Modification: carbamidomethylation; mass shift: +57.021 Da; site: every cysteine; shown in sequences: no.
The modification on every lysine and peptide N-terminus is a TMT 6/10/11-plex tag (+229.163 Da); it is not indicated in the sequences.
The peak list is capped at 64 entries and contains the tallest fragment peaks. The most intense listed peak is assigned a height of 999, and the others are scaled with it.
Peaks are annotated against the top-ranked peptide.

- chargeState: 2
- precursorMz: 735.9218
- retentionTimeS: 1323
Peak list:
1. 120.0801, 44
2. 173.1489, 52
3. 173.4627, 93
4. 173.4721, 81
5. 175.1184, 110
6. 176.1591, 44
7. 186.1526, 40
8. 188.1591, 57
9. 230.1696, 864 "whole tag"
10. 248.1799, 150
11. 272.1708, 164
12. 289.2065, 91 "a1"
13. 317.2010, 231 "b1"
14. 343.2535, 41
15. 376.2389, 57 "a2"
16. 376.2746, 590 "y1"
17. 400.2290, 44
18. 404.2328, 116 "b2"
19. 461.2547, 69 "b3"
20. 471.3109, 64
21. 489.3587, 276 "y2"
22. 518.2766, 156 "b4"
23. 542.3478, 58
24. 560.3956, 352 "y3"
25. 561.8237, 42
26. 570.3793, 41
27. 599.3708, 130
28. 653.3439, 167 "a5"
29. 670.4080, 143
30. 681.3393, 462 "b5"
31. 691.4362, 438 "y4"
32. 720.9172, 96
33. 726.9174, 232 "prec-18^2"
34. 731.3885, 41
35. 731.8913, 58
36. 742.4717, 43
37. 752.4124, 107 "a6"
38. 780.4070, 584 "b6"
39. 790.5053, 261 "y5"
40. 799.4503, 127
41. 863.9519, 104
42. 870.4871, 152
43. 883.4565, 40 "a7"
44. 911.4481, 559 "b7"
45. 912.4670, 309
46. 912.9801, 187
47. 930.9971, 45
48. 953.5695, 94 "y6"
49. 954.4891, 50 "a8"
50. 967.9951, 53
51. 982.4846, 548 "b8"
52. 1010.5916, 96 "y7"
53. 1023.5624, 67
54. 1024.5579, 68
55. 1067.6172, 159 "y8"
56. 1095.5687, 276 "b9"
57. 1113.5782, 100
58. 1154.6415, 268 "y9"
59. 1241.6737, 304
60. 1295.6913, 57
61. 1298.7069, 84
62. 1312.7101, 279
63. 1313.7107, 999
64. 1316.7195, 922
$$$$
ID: SSGGYVMALK (confidence 0.99)
Theoretical neutral mass: 1469.8318 Da
Share of listed intensity explained: 57%
Bonds covered: 9 of 9
Taxon: Chaetomium thermophilum

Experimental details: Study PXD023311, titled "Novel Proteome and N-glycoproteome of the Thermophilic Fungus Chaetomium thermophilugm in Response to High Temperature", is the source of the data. Sampled organism(s): Thermochaetoides thermophila. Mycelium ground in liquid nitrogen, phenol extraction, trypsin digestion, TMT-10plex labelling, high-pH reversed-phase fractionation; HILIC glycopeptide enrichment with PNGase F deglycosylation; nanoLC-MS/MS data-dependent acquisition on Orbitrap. Proteolytic enzyme: trypsin. MS instrument: Q Exactive Plus | fragmentation: HCD.